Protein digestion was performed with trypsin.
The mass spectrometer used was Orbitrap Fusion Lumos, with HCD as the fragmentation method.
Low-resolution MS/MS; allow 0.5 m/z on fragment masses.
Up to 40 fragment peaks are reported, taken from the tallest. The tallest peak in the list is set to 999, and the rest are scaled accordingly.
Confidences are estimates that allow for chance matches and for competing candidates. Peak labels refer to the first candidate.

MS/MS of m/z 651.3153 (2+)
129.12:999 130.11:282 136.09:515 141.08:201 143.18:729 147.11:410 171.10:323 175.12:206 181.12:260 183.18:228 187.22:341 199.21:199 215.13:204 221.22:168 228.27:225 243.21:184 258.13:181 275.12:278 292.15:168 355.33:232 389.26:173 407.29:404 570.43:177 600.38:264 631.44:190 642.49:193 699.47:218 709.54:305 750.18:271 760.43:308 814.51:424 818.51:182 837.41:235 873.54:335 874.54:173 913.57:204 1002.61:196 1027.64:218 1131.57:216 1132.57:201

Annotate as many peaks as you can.
y1 +R at 175.12, y5 at 600.38, y6 +V at 699.47, y7 +D at 814.51, y8 +V at 913.57, y9 +N at 1027.64, b2 +NC[+57.0215] at 275.12, b3 +N at 389.26, b2-17 at 258.13, prec-18^2 at 642.49

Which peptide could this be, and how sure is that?
NC[+57.0215]NVDVTLNPR, near certain